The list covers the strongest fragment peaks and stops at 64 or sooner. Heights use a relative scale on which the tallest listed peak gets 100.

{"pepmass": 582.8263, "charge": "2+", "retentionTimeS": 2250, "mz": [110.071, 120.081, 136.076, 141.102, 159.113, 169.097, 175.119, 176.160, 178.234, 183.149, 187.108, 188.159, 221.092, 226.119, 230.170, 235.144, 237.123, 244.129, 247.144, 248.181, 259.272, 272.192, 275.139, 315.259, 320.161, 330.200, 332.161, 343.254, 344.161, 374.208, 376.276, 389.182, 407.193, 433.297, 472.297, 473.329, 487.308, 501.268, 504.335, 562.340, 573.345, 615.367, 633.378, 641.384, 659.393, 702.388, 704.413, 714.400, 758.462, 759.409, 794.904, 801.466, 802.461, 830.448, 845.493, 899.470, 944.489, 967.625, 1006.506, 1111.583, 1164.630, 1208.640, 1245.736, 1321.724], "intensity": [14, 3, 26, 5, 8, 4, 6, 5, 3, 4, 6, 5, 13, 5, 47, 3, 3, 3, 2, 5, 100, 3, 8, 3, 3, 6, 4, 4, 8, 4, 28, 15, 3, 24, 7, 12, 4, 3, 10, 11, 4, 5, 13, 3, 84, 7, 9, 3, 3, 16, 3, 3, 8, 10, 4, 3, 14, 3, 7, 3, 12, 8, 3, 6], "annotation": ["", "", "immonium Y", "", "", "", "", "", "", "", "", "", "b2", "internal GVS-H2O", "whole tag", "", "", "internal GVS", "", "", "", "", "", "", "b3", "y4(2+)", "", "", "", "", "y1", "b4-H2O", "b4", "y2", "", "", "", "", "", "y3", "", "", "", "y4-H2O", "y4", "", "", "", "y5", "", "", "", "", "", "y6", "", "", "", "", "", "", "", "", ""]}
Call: YGVSVPEGK[TMT6plex]
How sure: almost certain, 99%
Modifications: a TMT 6/10/11-plex tag on K9
Formula: C50[13C]4H86N11[15N]O16
Monoisotopic mass: 1163.6389 Da
Intensity explained: 42%
Bonds covered: 7 of 8
Source protein: Succinate--CoA ligase [ADP-forming] subunit beta (sucC, P80886)
Taxon: Bacillus subtilis
Observed mass: 1163.638 Da

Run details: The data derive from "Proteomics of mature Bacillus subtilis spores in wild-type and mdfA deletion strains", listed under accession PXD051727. The biological source of the sample is Bacillus subtilis PY79. Sample details: strain: PY79; material: mature spores; extract: high pH reversed-phase peptide fraction; fraction: 2. The proteins were cleaved with trypsin. Data acquired on Orbitrap Fusion.